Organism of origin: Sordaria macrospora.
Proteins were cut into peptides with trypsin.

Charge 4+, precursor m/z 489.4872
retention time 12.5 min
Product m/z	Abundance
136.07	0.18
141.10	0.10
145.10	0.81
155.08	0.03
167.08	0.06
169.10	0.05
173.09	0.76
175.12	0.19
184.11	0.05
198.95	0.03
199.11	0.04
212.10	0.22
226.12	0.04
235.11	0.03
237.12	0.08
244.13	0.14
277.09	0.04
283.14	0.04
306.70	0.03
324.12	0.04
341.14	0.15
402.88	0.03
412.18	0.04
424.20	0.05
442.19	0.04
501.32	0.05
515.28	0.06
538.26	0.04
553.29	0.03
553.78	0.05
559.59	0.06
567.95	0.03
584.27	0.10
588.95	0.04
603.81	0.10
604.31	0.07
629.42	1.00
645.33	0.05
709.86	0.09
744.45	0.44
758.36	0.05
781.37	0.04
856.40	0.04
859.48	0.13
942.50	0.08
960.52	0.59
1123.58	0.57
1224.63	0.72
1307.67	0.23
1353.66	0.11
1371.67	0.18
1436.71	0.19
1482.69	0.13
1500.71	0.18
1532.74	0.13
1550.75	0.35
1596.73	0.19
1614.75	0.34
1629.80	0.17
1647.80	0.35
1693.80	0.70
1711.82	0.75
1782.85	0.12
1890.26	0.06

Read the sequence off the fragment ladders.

The neutral mass calculated from the precursor m/z 489.4872 and charge 4+ is 1953.920 Da.

Starting from water plus a proton (19.018), the y series reads from the C-terminus:
y1 175.12: +156.10 = R
y(n) 501.32: +326.20 = a gap that this step does not resolve
y(n) 629.42: +128.10 = K
y(n) 744.45: +115.03 = D
y(n) 859.48: +115.03 = D
y(n) 960.52: +101.04 = T
y(n) 1123.58: +163.06 = Y
y(n) 1224.63: +101.05 = T
y(n) 1371.67: +147.04 = M(+15.99)
y(n) 1500.71: +129.04 = E
y(n) 1614.75: +114.04 = N
y(n) 1711.82: +97.07 = P
y(n) 1782.85: +71.03 = A
From the final y ion to the whole peptide (MH+): 172.08 = a mass that would fit A + T

Start at 1.007 (a proton) and follow the b series from the N-terminus:
b2 173.09: +172.08 = a mass that would fit A + T
b3 244.13: +71.04 = A
b(n) 584.27: +340.14 = a gap that this step does not resolve

Combined: (172.08 Da)APNEM(+15.99)TYTDDK(326.20 Da)R. These steps give only the mass of each gap.

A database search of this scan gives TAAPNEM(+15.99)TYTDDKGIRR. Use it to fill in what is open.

- TA: calculated 172.085, observed 172.08
- GIR: calculated 326.207, observed 326.20
The peptide's calculated mass is 1953.921 Da.

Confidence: almost certain, 99%
Peak annotations: 141.10 [internal-AP-CO], 145.10 [a2], 155.08 [b2-H2O], 169.10 [internal-AP], 173.09 [b2], 175.12 [y1], 184.11 [internal-PN-CO], 212.10 [internal-PN], 226.12 [b3-H2O], 244.13 [b3], 277.09 [internal-EM(+15.99)], 283.14 [internal-APN], 306.70 [y5-NH3^2], 341.14 [internal-PNE], 412.18 [internal-APNE], 501.32 [y4], 553.29 [y9-H2O^2], 553.78 [y9-NH3^2], 584.27 [b6], 603.81 [y10-H2O^2], 604.31 [y10-NH3^2], 629.42 [y5], 744.45 [y6], 859.48 [y7], 960.52 [y8], 1123.58 [y9], 1224.63 [y10], 1307.67 [y11-CH4SO], 1353.66 [y11-H2O], 1371.67 [y11], 1436.71 [y12-CH4SO], 1482.69 [y12-H2O], 1500.71 [y12], 1550.75 [y13-CH4SO], 1596.73 [y13-H2O], 1614.75 [y13], 1647.80 [y14-CH4SO], 1693.80 [y14-H2O], 1711.82 [y14], 1782.85 [y15]